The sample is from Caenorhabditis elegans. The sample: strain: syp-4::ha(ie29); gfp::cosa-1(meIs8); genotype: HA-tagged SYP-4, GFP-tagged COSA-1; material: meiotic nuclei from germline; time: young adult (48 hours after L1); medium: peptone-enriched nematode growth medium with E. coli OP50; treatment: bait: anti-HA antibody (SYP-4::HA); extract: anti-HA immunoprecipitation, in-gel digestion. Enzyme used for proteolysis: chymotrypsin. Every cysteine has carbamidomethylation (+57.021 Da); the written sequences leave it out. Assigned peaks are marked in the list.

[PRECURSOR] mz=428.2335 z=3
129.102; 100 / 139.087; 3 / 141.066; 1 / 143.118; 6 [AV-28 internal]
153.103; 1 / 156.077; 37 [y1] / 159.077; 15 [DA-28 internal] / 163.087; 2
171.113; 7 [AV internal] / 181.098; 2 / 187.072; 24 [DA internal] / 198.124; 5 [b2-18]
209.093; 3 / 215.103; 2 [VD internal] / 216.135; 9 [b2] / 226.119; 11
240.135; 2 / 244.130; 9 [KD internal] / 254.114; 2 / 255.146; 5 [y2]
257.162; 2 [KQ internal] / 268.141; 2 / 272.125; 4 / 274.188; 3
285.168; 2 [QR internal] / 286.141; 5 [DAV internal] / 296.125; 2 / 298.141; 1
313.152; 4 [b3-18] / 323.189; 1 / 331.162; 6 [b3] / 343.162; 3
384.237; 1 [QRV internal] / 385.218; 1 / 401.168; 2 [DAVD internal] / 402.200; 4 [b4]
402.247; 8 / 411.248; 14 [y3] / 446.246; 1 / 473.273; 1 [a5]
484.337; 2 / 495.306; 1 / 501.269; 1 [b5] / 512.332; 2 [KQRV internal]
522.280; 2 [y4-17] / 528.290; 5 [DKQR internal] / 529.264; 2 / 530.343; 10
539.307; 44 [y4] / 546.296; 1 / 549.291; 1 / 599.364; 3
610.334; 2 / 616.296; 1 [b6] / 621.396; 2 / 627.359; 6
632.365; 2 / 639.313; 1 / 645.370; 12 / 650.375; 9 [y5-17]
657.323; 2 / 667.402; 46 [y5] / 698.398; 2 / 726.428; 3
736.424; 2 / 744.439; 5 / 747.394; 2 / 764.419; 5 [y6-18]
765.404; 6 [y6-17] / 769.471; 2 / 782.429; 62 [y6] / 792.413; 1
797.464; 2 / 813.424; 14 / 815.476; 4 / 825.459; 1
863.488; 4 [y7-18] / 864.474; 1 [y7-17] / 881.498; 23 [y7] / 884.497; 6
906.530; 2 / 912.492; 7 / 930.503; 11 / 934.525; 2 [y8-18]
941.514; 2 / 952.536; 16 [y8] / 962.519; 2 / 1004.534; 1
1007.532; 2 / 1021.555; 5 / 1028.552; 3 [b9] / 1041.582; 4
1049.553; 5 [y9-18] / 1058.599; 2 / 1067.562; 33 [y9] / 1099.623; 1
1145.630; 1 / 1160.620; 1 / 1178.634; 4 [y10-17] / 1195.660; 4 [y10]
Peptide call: SKDAVDKQRVH
Certainty: 99%
Could also be: none
Modified residues: none; Molecular formula: C53H91N19O18; Error: -0.2 ppm; Bond coverage: 10 of 10; Protein: Nicalin (nra-2, A5JYX8); Protein's organism: Caenorhabditis elegans; Neutral mass: 1281.679 Da; Order not fixed by the main ion series: none